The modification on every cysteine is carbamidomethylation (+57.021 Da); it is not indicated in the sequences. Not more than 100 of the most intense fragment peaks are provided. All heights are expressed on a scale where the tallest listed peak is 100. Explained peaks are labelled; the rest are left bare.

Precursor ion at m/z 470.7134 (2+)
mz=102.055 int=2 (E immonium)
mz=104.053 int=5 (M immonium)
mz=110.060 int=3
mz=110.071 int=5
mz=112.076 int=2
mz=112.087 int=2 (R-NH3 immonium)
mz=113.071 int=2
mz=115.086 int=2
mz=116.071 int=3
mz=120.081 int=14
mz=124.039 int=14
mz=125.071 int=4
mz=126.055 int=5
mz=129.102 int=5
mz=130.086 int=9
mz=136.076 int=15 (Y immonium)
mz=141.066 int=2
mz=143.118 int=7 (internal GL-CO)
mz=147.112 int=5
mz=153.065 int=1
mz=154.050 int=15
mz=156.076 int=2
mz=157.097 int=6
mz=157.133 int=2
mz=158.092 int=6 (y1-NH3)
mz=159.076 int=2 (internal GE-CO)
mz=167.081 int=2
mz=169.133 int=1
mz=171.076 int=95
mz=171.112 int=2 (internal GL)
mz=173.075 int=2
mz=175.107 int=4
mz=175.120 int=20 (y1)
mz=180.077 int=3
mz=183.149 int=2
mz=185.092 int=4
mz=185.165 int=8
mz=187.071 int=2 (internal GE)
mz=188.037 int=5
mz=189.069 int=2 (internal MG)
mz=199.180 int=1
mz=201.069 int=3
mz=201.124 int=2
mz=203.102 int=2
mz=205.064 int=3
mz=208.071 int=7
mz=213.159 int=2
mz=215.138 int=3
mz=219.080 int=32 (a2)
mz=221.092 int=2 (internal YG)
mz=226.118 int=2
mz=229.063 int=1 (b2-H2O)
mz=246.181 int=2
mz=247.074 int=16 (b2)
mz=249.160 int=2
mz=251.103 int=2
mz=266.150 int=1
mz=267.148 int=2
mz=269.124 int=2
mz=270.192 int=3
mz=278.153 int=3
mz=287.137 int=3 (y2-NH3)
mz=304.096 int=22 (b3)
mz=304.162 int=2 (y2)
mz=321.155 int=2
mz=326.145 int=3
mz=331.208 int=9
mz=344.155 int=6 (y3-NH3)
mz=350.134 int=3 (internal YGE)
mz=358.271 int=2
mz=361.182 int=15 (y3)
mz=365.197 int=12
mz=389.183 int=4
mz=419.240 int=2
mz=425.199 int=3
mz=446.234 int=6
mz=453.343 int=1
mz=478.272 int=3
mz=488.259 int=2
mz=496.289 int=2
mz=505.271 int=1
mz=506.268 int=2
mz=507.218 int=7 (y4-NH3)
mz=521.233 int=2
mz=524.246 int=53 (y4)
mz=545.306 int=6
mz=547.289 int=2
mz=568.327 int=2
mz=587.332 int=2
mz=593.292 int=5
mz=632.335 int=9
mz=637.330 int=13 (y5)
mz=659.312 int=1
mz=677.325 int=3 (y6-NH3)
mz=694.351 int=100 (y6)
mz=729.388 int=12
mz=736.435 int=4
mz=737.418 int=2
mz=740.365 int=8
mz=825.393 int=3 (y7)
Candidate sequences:
* N[+0.9840]MGLYGER (0.99)
PTMs: deamidation on N1; Molecular formula: C39H61N11O14S; Matched intensity: 48%; Bonds covered: 7 of 7; Source protein: Aspartate aminotransferase, mitochondrial (GOT2, P00505); Protein positions: 280-287; Observed mass: 939.412 Da; Stretches of unproven order: none

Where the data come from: Organism of origin: Homo sapiens. The sample: method: Q Exactive, LC-MS/MS. The proteins underwent trypsin digestion. For these spectra the fragmentation method was HCD.